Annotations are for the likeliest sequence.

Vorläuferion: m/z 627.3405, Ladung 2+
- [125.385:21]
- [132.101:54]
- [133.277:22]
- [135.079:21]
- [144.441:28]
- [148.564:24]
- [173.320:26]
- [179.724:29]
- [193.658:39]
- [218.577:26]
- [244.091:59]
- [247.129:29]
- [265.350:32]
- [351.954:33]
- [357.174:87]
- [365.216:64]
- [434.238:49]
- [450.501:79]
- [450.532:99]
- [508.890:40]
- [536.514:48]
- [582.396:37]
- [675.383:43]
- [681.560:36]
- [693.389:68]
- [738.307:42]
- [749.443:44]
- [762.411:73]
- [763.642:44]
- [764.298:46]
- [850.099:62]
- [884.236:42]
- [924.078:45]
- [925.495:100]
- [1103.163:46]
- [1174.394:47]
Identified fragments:
mz,ion
132.101,y1
247.129,y2
925.495,y9
693.389,b7
357.174,y3-18
675.383,b7-18
762.411,b8-18
365.216,LPPG internal
Call: QSLPPGLSVQDL
Assignment confidence: highly likely
Modifications: none; Chemical formula: C55H92N14O19; Calculated mass: 1252.6663 Da; Intensity explained: 31%; Bond coverage: 4 of 11; Precursor neutral mass: 1252.666 Da; Stretches of unproven order: Q1-L3, P4-L7, S8-Q10

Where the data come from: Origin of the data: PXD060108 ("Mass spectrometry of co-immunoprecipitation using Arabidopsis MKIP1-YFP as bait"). In terms of species, the sample is from Arabidopsis thaliana. Soluble leaf proteins immunoprecipitated with anti-YFP µMACS beads; TCA precipitation, microwave trypsin digestion, optional Phoenix cleanup; nanoAcquity C18 90-min gradient, Q Exactive DDA top12 HCD; MaxQuant. Experimental condition: strain: Col-0; extract: anti-YFP co-immunoprecipitate. The peptides result from digestion with trypsin. Measurements were performed with Q Exactive as the instrument. Multiply charged fragments may be listed at their singly charged m/z, since the data were charge-deconvoluted.